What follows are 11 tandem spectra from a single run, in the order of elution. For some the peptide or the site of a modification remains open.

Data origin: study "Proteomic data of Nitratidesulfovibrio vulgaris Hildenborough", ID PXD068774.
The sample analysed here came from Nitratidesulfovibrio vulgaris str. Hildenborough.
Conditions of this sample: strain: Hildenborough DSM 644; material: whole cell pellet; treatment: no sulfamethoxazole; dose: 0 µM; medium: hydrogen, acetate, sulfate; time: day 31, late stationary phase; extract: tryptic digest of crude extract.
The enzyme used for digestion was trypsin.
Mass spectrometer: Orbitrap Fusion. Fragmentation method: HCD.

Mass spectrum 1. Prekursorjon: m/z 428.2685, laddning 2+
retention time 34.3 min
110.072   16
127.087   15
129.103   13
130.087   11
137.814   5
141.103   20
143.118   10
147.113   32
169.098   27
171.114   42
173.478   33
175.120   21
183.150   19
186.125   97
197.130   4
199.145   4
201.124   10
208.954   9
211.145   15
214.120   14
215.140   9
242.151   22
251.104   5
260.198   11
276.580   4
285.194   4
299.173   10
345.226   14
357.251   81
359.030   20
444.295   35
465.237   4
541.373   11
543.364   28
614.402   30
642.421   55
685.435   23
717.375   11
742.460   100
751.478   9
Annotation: y1-18 at 129.10 | y1-17 at 130.09 | y1 at 147.11 | a2 at 186.13 | b2 at 214.12 | y2 at 260.20 | y3 at 357.25 | y5 at 541.37 | y6 at 642.42
Likeliest peptide: NVTLAPIK
Reliability: 0.85
Elemental formula: C39H70N10O11 | Protein's organism: Nitratidesulfovibrio vulgaris
Further peaks fit a co-eluting peptide: IGAAVVVAR, charge 2, m/z 428.27; its peaks: b2 at 171.11 | y1 at 175.12 | b3 at 242.15 | y3 at 345.23 | y4 at 444.30 | y5 at 543.36 | y6 at 614.40 | y7 at 685.44 | y8 at 742.46

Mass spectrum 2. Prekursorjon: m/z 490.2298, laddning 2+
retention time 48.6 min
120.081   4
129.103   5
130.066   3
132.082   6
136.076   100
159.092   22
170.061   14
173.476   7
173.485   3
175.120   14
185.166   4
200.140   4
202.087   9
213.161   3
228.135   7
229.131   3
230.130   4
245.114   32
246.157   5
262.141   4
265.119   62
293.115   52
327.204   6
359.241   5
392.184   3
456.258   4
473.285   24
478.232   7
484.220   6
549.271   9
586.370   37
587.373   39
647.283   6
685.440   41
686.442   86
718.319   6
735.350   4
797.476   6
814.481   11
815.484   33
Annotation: no ion series assigned
Likeliest peptide: no confident match
A peptide near this m/z would explain some peaks: YEVINLAR, charge 2, m/z 489.27; its peaks: y1 at 175.12 | y2 at 246.16 | b2 at 293.12 | y3 at 359.24 | b3 at 392.18 | y4 at 473.29 | y5 at 586.37 | y6 at 685.44 | y7 at 814.48

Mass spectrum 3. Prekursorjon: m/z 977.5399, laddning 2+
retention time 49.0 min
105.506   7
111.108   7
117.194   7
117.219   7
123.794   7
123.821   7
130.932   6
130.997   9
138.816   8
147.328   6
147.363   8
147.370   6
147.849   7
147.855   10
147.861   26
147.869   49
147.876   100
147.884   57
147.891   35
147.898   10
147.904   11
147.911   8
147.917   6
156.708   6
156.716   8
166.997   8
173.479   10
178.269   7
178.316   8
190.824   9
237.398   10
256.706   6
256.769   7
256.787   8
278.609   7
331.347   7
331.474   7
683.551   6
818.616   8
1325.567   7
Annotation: no ion series assigned
Likeliest peptide: no peptide assigned

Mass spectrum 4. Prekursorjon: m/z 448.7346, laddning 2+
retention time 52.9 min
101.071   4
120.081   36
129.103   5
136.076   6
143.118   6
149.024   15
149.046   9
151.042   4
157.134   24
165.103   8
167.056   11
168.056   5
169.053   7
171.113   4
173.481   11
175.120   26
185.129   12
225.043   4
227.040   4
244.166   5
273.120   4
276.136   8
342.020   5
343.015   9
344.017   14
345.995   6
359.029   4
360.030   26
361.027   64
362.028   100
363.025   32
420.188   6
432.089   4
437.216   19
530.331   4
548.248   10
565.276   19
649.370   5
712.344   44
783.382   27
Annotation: Imm-Q at 101.07 | Imm-F at 120.08 | a2 at 157.13 | y1 at 175.12 | b2 at 185.13 | y2-17 at 273.12 | y3-17 at 420.19 | y3 at 437.22 | y4-17 at 548.25 | y4 at 565.28 | y5 at 712.34 | y6 at 783.38
Likeliest peptide: LAFQFDR
Reliability: 0.95
Elemental formula: C42H61N11O11 | Protein's organism: Nitratidesulfovibrio vulgaris

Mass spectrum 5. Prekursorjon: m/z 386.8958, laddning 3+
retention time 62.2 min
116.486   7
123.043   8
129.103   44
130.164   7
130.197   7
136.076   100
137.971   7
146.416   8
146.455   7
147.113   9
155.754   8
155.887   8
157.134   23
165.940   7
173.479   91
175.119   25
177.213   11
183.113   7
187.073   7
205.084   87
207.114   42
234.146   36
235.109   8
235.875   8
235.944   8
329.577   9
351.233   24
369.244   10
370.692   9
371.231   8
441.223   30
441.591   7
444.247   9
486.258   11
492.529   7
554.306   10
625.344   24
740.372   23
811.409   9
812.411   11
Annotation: no ion series assigned
Likeliest peptide: no confident match
A peptide near this m/z would explain some peaks: AYLADALHER, charge 3, m/z 386.87; its peaks: y1 at 175.12 | b2 at 235.11 | y3 at 441.22 | y4 at 554.31 | y5 at 625.34 | y6 at 740.37 | y7 at 811.41

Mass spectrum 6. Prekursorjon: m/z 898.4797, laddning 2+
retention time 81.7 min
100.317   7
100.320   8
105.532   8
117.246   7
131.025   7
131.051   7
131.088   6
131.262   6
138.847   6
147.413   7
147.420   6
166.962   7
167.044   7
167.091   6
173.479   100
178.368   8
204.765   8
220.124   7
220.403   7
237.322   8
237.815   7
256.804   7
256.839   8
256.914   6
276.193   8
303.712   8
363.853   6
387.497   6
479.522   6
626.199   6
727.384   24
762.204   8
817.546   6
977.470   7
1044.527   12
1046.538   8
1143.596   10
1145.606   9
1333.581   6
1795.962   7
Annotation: no ion series assigned
Likeliest peptide: no confident match

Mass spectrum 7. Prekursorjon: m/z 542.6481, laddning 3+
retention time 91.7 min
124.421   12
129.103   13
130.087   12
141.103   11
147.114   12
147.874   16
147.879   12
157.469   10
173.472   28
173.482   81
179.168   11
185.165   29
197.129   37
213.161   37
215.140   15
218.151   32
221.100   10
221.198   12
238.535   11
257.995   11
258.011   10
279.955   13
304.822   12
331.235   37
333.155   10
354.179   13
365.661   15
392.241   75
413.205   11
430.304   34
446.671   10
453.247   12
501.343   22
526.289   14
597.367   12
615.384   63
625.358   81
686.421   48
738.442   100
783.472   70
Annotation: no ion series assigned
Likeliest peptide: unidentified

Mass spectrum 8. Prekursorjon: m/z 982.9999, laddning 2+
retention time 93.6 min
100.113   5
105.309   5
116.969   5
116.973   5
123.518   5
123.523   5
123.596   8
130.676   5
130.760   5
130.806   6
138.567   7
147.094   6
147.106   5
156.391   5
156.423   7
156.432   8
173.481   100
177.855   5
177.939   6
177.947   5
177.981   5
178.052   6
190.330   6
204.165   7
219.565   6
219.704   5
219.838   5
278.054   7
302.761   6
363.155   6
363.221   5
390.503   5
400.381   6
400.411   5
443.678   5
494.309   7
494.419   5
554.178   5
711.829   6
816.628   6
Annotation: no ion series assigned
Likeliest peptide: not identified

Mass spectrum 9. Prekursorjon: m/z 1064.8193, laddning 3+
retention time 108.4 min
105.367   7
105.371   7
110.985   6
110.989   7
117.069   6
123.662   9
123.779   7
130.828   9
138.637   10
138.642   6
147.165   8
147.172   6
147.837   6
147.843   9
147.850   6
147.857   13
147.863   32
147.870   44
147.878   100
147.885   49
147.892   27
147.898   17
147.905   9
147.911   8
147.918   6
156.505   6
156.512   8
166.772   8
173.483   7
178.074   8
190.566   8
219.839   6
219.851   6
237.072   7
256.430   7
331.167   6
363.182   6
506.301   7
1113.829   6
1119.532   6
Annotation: y4 at 506.30 | b10 at 1119.53
Likeliest peptide: DSLKGSQFQQPLMEFSGAC[Carbamidomethyl]AGC[Carbamidomethyl]GETPYVK
Reliability: 0.30

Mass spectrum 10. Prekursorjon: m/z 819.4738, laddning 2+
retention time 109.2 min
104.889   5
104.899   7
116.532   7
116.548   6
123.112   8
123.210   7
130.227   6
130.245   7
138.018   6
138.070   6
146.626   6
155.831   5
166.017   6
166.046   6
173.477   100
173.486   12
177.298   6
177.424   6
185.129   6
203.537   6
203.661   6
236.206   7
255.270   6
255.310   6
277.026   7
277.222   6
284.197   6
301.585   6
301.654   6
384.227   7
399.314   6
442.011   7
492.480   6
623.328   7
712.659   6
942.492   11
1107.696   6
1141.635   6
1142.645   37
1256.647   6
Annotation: b4 at 384.23 | y11 at 1141.64
Likeliest peptide: NVLGIPTPPGFVVTAR
Reliability: 0.60

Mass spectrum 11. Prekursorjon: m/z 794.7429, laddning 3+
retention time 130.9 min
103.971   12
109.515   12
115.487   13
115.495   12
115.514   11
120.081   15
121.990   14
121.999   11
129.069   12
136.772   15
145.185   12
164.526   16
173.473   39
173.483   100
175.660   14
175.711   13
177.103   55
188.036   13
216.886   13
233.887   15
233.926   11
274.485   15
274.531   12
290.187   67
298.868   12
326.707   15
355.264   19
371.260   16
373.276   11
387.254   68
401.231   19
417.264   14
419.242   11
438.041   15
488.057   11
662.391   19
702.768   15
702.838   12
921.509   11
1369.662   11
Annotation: no ion series assigned
Likeliest peptide: none found